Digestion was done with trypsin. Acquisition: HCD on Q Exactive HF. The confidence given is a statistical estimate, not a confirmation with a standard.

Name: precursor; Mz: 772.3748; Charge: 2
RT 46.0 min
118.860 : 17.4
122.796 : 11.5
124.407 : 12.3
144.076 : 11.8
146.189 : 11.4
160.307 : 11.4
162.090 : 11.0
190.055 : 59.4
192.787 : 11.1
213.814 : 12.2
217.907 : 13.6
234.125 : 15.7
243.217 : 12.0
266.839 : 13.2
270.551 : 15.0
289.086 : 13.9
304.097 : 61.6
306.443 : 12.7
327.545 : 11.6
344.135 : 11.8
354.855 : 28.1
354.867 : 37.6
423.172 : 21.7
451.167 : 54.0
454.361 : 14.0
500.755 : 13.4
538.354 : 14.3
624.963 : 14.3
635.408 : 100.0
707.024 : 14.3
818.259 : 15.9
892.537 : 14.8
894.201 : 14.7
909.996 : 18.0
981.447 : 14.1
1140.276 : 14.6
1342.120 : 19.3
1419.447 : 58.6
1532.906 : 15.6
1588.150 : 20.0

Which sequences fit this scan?
* [Acetyl]-M[Oxidation]NFAEEEPSK[TMTpro] - 99%

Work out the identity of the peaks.
538.354	y2
635.408	y3
190.055	b1
304.097	b2
451.167	b3
423.172	a3

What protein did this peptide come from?
Glutamyl aminopeptidase (Enpep, P16406), residues 1 to 10.

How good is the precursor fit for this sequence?
With a calculated m/z of 772.3671, the error comes to +10.0 ppm.

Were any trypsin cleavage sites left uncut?
There are none.